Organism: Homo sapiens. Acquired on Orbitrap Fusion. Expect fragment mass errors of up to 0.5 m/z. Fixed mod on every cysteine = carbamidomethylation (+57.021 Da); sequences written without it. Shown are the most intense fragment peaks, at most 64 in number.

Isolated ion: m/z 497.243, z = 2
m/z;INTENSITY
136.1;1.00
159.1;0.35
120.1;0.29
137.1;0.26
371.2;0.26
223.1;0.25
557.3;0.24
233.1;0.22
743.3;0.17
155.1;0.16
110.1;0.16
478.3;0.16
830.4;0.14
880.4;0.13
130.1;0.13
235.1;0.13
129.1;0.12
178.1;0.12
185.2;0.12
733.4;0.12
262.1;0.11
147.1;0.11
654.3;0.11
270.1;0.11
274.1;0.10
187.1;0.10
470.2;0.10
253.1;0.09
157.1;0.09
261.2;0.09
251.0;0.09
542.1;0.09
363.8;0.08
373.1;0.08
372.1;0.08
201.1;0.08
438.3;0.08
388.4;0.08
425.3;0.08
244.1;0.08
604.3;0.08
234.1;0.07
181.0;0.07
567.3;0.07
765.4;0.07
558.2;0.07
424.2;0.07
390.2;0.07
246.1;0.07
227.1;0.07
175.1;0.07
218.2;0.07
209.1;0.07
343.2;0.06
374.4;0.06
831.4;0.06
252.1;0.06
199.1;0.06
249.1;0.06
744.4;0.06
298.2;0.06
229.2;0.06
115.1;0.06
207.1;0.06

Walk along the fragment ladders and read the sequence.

The precursor ion (m/z 497.243, charge 2+) has a neutral mass of 992.471 Da.

y series from the C-terminal end, starting value H2O + H+ (19.018):
y 155.1: +136.1 = residues not identified by this step
y 270.1: +115.0 = D
y 371.2: +101.1 = T
y 470.2: +99.0 = V
y 557.3: +87.1 = S
y 743.3: +186.0 = W
y 830.4: +87.1 = S
How far from the last y ion to MH+? 163.1 = Y

The steps fix YSWSVTD[136.1 Da], where a mass stands for residues that they leave open.

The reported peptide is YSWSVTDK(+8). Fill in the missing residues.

K(+8) weighs 136.109, for the gap of 136.1.
Calculated mass 992.469 Da; observed 992.471 Da.

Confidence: almost certain, 99%
Annotated peaks: y1 (155.1), y2 (270.1), y3 (371.2), y4 (470.2), y5 (557.3), y6 (743.3), y7 (830.4), b2 (251.0), y2-NH3 (253.1), b2-H2O (233.1), a2 (223.1), immonium W (159.1), y3 isotope (372.1), y5 isotope (558.2), y6 isotope (744.4), y7 isotope (831.4)